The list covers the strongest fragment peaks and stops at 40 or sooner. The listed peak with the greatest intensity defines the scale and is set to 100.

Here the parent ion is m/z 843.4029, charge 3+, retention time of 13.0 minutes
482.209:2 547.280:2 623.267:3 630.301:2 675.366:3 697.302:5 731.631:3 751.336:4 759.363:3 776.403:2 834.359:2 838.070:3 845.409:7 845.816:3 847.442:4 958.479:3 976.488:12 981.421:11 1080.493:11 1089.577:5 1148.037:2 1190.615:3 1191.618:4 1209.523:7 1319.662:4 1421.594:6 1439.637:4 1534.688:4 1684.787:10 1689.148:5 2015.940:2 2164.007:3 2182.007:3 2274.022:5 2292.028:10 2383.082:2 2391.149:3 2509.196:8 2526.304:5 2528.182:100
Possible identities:
  HVQEEQTEVEETIEATKAEEAK (0.99)
Calculated monoisotopic mass: 2527.1926 Da; Precursor error: -2.3 ppm; Intensity explained: 78%; Backbone bonds with an ion: 16 of 21; Taxon: Mus musculus
Peak identities:
482.209,b8-18^2
547.280,y5
623.267,b5
675.366,y6
751.336,b6
776.403,y7
834.359,b7-18
847.442,y8
958.479,y9-18
976.488,y9
981.421,b8
1080.493,b9
1089.577,y10
1190.615,y11
1191.618,y11 isotope
1209.523,b10
1319.662,y12
1421.594,b12-18
1439.637,b12
1534.688,b13-18
2164.007,y19
2182.007,b19
2274.022,y20-18
2292.028,y20
2391.149,y21
2528.182,precursor

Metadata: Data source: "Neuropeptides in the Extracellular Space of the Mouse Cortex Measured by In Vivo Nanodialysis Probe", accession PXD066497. The sample was prepared from Mus musculus. There was no protease digestion in this experiment. The spectra were recorded on timsTOF Pro.